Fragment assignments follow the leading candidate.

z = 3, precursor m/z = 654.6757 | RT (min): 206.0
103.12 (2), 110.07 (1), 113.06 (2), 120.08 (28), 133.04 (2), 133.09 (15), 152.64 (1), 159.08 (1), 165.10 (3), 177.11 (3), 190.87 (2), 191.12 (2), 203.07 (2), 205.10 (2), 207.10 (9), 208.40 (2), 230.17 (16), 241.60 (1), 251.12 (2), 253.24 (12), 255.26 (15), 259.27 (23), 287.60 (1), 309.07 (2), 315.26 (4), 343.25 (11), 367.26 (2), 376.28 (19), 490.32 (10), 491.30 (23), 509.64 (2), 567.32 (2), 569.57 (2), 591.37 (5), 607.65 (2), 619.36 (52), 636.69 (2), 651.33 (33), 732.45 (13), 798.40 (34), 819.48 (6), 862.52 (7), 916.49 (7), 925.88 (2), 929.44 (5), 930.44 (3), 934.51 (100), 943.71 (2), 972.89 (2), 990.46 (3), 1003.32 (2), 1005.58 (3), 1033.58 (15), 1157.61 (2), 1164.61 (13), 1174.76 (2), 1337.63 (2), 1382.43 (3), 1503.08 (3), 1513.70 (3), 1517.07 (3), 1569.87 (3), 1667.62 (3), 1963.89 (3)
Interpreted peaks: 376.28 is y1 +K(tmt), 491.30 is y2 +D, 651.33 is y3 +C(cam), 798.40 is y4 +F, 929.44 is y5 +M, 343.25 is b1 +(tmt)-L, 490.32 is b2 +F, 619.36 is b3 +E, 732.45 is b4 +I, 819.48 is b5 +S, 934.51 is b6 +D, 1033.58 is b7 +V, 1164.61 is b8 +M, 916.49 is b6-H2O, 315.26 is a1, 591.37 is a3, 1005.58 is a7, 203.07 is internal SD, 120.08 is imm F, 133.04 is imm C(cam), 230.17 is cleaved tag
Rank 1: (tmt)-LFEISDVMFC(cam)DK(tmt)
How sure: 99%
Modifications: a TMT 6/10/11-plex tag on the N-terminus, carbamidomethylation on C10 and a TMT 6/10/11-plex tag on K12; Error: +0.4 ppm; Backbone bonds with an ion: 11 of 11; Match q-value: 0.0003; Organism: Mytilus galloprovincialis; Neutral mass: 1961.005 Da

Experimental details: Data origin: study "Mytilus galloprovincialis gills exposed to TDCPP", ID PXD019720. The sample was sourced from Mytilus galloprovincialis. Experimental condition: run type: fraction series; material: gills; mixed conditions: control, solvent control (acetone) and TDCPP 10 µg/L at 7 and 28 days; extract: high pH reversed-phase peptide fraction; fraction: fraction 6. For digestion, trypsin was used. Analysis was carried out on LTQ Orbitrap Elite.